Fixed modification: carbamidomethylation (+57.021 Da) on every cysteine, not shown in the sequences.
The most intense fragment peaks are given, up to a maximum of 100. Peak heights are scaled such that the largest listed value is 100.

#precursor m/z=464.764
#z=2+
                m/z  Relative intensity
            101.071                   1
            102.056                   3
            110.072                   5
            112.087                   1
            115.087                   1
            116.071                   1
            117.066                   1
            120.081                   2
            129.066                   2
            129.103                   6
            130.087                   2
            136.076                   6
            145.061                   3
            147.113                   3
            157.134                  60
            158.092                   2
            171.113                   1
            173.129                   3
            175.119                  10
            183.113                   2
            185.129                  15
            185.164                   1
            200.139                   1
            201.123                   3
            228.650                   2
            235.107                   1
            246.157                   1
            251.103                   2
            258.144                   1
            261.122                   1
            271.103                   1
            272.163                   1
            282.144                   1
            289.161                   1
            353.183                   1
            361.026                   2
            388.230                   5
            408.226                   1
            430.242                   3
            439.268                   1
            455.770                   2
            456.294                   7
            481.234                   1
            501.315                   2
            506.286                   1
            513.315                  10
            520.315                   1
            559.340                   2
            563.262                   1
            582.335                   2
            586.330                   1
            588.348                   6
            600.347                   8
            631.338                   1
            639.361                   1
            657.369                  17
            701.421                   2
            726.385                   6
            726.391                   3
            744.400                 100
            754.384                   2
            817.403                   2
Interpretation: AISGSGPLAR - 99%
Elemental formula: C39H69N13O13
Calculated mass: 927.5138 Da
Cleavages seen: 7 of 9
From protein: Uncharacterized protein (TB927.1.5000, Q4GY80)
Species: Trypanosoma brucei
Observed mass: 927.513 Da
Stretches of unproven order: A1-I2, P7-L8
Annotation: 112.087 imm(R-NH3); 117.066 int(SG-CO); 145.061 int(SG); 157.134 a2; 158.092 y1-NH3; 173.129 int(IS-CO); 175.119 y1; 183.113 int(IS-H2O); 185.129 b2; 201.123 int(IS); 246.157 y2; 258.144 int(ISG); 272.163 b3; 439.268 y4-NH3; 456.294 y4; 513.315 y5; 582.335 y6-H2O; 600.347 y6; 639.361 y7-H2O; 657.369 y7; 726.391 y8-H2O; 744.400 y8

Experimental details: Species: Trypanosoma brucei. Recorded for this sample: material: cells; time: bloodstream form. Protease for the digest: trypsin. Instrument used: Q Exactive. These are deconvoluted peaks, so an ion of higher charge, the precursor included, can appear at its 1+ m/z.